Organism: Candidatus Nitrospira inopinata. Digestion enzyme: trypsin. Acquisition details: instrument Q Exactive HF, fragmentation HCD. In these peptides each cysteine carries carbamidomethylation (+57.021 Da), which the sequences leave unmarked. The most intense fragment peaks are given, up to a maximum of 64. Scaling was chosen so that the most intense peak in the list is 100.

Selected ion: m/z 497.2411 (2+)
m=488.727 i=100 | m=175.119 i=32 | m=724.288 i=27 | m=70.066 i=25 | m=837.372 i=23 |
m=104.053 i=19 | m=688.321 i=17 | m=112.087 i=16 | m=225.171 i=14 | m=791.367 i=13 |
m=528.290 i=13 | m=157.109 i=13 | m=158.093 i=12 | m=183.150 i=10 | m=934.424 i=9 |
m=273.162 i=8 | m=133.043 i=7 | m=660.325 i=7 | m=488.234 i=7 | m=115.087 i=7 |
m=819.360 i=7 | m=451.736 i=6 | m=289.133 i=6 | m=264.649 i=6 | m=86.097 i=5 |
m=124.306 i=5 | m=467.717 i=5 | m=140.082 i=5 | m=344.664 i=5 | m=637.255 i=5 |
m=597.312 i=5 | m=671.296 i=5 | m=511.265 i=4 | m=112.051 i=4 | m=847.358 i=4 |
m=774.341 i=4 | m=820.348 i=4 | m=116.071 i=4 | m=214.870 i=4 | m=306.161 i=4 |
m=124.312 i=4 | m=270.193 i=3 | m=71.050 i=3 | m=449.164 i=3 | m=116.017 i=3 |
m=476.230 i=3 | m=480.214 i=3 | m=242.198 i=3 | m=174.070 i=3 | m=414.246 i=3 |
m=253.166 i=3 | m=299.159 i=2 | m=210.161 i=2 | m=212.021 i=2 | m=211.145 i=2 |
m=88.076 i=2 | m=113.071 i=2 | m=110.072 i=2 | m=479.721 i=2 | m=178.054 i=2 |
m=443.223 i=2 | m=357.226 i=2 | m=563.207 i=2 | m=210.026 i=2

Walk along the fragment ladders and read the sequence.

Neutral precursor mass: 992.468 Da, from m/z 497.2411 at charge 2+.

y ladder from the C-terminus, baseline water + proton = 19.018:
y1 175.119: +156.101 = R
y2 306.161: +131.042 = M
y ion 637.255: +331.094 = a gap, not read here
y ion 724.288: +87.033 = S
y ion 837.372: +113.084 = L/I
Final y -> MH+: 156.10 = R

b ladder from the N-terminus, baseline proton = 1.007:
b2 270.193: +269.186 = a gap, perhaps L/I + R
b3 357.226: +87.033 = S
b4 414.246: +57.020 = G
b5 528.290: +114.044 = N
b6 688.321: +160.031 = C(+57.02)
b7 819.360: +131.039 = M
Gap from the last b ion to MH+ - H2O: 156.10 = R

The spectrum matches RISGNCMR, whose calculated mass is 992.464 Da. The masses do not tell L from I, so that choice is not read from the ladders.

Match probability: 0.99
Fragment matches: 86.097: imm. L/I, 104.053: imm. M, 112.087: imm. R-17, 133.043: imm. C(cam), 157.109: y1-18, 158.093: y1-17, 175.119: y1, 242.198: a2, 253.166: b2-17, 264.649: b5(2+), 270.193: b2, 289.133: y2-17, 306.161: y2, 344.664: b6(2+), 357.226: b3, 414.246: b4, 449.164: y3-17, 488.234: p-18(2+), 488.727: p-17(2+), 511.265: b5-17, 528.290: b5, 563.207: y4-17, 637.255: y5, 660.325: a6, 671.296: b6-17, 688.321: b6, 724.288: y6, 791.367: a7, 819.360: b7, 820.348: y7-17, 837.372: y7